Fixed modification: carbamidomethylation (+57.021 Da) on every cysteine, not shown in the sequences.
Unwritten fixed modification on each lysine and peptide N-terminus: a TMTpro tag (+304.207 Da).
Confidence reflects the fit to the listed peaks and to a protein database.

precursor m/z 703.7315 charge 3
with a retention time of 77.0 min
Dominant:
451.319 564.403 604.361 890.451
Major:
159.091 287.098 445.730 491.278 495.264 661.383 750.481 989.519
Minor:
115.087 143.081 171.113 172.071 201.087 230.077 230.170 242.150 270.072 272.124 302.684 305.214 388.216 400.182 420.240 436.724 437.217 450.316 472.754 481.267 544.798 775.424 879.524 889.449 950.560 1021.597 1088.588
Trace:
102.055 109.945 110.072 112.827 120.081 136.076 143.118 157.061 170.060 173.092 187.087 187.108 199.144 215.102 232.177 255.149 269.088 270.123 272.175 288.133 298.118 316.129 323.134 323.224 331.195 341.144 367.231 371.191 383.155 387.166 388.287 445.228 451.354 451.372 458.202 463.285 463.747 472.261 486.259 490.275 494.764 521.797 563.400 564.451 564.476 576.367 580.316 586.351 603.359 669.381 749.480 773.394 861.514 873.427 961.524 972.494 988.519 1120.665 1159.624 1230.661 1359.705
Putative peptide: DALGNDVVAAEWLK
Match confidence: confident
Modifications: only the fixed ones; Chemical formula: C83[13C]14H155N19[15N]4O28; Theoretical neutral mass: 2108.1763 Da; Precursor error: -1.7 ppm; Cleavages seen: 13 of 13; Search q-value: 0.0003; Precursor neutral mass: 2108.173 Da; Order not fixed by the main ion series: none
Fragment assignments:
  102.055 imm. E
  115.087 int. AA-CO
  143.081 int. AA
  143.118 int. LG-CO
  159.091 imm. W
  171.113 int. LG
  172.071 int. GN
  173.092 int. AE-CO
  187.108 int. DV-CO
  199.144 int. VV
  201.087 int. AE
  215.102 int. DV
  230.077 int. ND
  242.150 int. ALG
  272.124 int. AAE
  287.098 int. GND
  288.133 int. EW-CO
  298.118 int. EW-H2O
  305.214 cleaved tag
  316.129 int. EW
  367.231 y3-NH3²⁺
  371.191 int. VAAE
  387.166 int. AEW
  400.182 int. LGND
  420.240 b1
  451.319 y1
  458.202 int. AAEW
  463.285 a2
  491.278 b2
  564.403 y2
  576.367 a3
  586.351 b3-H2O
  604.361 b3
  661.383 b4
  750.481 y3
  775.424 b5
  861.514 y4-H2O
  873.427 b6-NH3
  879.524 y4
  890.451 b6
  950.560 y5
  961.524 a7
  972.494 b7-NH3
  989.519 b7
  1021.597 y6
  1088.588 b8
  1120.665 y7
  1159.624 b9
  1230.661 b10
  1359.705 b11

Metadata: The sample was sourced from Arabidopsis thaliana. Recorded for this sample: material: seedlings; medium: MS solid medium. Protease for the digest: trypsin. MS instrument: Q Exactive HF | fragmentation: HCD.